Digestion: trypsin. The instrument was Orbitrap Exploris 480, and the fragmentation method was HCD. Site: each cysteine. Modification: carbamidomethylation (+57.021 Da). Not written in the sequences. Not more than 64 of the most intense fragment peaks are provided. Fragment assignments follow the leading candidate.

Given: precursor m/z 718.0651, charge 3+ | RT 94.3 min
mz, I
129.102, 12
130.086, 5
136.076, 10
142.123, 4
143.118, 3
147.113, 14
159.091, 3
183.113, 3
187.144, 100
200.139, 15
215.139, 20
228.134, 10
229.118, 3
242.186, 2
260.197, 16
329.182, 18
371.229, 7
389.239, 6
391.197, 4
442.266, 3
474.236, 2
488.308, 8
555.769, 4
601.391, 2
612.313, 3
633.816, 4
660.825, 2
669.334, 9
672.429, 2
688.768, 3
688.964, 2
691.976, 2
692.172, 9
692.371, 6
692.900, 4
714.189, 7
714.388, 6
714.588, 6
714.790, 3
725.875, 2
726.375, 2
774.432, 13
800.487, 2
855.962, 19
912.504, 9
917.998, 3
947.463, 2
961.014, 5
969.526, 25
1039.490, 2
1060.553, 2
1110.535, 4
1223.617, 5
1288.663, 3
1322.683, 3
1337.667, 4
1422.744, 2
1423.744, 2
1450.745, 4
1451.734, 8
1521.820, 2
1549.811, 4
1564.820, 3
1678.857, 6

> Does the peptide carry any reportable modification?
The answer is no.

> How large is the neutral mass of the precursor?
2151.173 Da, calculated as (m/z − 1.00728) × 3.

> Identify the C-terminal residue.
Lysine, i.e. K.

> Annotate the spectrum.
m/z 187.14: a2
m/z 969.53: y16^2
m/z 215.14: b2
m/z 855.96: y14^2
m/z 329.18: b3
m/z 260.20: y2
m/z 200.14: int IN-CO
m/z 147.11: y1
m/z 774.43: y13^2
m/z 129.10: y1-H2O
m/z 228.13: int IN
m/z 136.08: imm. Y
m/z 912.50: y15^2
m/z 488.31: y4
m/z 371.23: y3-H2O
m/z 389.24: y3
m/z 130.09: y1-NH3
m/z 961.01: y16-NH3^2
m/z 692.90: y12^2
m/z 391.20: int NLY
m/z 229.12: int VE
m/z 442.27: b4
m/z 601.39: y5
m/z 672.43: y6
m/z 242.19: y2-H2O
m/z 800.49: y7

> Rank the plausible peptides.
TINLYYNNRTVQAIVELK
Estimated confidence: 99%

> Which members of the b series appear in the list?
b2, b3 and b4.

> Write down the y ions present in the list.
y1, y2, y3, y4, y5, y6, y7, y12, y13, y14, y15 and y16.

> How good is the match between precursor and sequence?
Calc. m/z 718.0635, error +2.2 ppm.